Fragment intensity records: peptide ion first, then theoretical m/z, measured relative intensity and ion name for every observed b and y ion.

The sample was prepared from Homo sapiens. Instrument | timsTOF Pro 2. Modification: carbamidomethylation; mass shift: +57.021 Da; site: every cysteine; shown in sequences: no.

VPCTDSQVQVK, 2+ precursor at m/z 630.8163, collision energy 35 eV
1161.557 (31) y10, 1064.504 (45) y9, 1015.451 (48) b9, 904.473 (78) y8, 803.426 (30) y7, 788.324 (100) b7,
688.399 (47) y6, 660.266 (65) b6

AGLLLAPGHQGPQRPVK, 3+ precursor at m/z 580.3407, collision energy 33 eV
1200.660 (66) y11, 1103.607 (35) y10, 909.526 (47) y8, 781.468 (30) y7, 724.446 (38) y6, 692.894 (24) y13²⁺,
636.352 (100) y12²⁺, 600.833 (40) y11²⁺, 523.796 (60) y9²⁺, 343.234 (43) y3

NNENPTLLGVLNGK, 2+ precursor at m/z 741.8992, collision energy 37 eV
1125.663 (31) y11, 1052.537 (35) b10, 1011.620 (65) y10, 914.567 (47) y9, 813.519 (86) y8, 700.435 (69) y7,
587.351 (100) y6, 569.231 (60) b5, 530.330 (63) y5, 472.179 (69) b4, 431.261 (74) y4, 358.136 (81) b3,
318.177 (82) y3

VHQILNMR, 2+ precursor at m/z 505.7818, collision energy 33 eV
911.488 (27) y7, 774.429 (25) y6, 646.370 (100) y5, 533.286 (63) y4, 420.202 (16) y3, 365.193 (49) b3,
306.159 (13) y2, 237.135 (43) b2

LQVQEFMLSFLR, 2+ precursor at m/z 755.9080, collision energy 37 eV
1269.666 (26) y10, 1170.598 (26) y9, 1076.544 (39) b9, 1042.539 (73) y8, 913.496 (76) y7, 876.428 (52) b7,
766.428 (90) y6, 635.388 (70) y5, 598.320 (51) b5, 522.303 (89) y4, 469.277 (78) b4, 435.271 (100) y3,
341.218 (68) b3, 288.203 (71) y2, 242.150 (46) b2

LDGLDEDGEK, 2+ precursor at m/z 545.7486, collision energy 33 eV
977.406 (63) y9, 862.379 (69) y8, 805.357 (35) y7, 758.320 (26) b7, 692.273 (100) y6, 577.246 (47) y5,
448.204 (34) y4, 399.224 (31) b4, 333.177 (49) y3, 286.140 (40) b3, 229.118 (49) b2

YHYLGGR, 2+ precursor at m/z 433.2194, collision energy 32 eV
702.368 (27) y6, 565.309 (100) y5, 464.193 (17) b3, 402.246 (49) y4, 301.130 (25) b2, 289.162 (26) y3,
232.140 (31) y2

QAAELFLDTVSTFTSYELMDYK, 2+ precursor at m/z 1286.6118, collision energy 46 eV
1484.661 (29) y12, 1397.629 (26) y11, 1088.562 (65) b10, 1048.466 (11) y8, 989.494 (83) b9, 888.446 (70) b8,
798.370 (77) y6, 773.419 (29) b7, 669.328 (39) y5, 660.335 (98) b6, 513.267 (91) b5, 425.203 (82) y3,
400.183 (78) b4, 310.176 (100) y2

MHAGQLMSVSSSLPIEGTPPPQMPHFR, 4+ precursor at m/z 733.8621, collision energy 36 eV
1329.629 (50) b13, 1237.597 (34) b24²⁺, 1216.545 (31) b12, 1129.513 (60) b11, 1106.556 (45) y9, 1082.546 (53) y20²⁺,
1009.504 (34) y8, 955.449 (48) b9, 912.451 (34) y7, 858.948 (89) y15²⁺, 856.380 (23) b8, 815.398 (16) y6,
802.406 (54) y14²⁺, 769.348 (68) b7, 753.880 (100) y13²⁺, 687.340 (24) y5, 638.308 (37) b6, 556.299 (81) y4,
553.782 (71) y9²⁺, 525.224 (41) b5, 505.255 (91) y8²⁺, 459.246 (47) y3, 408.203 (46) y6²⁺, 322.187 (76) y2

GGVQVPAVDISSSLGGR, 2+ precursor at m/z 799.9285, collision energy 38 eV
1385.738 (8) y14, 1257.680 (18) y13, 1158.611 (66) y12, 1061.559 (68) y11, 891.453 (37) y9, 776.426 (38) y8,
708.404 (70) b8, 609.336 (56) b7, 576.310 (7) y6, 538.298 (48) b6, 441.246 (96) b5, 402.246 (39) y4,
342.177 (100) b4

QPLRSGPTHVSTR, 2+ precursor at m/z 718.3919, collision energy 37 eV
1307.718 (51) y12, 1210.665 (81) y11, 1160.617 (13) b11, 1097.581 (30) y10, 941.480 (100) y9, 797.426 (84) y7,
700.374 (19) y6, 639.357 (77) b6, 599.326 (66) y5, 339.203 (13) b3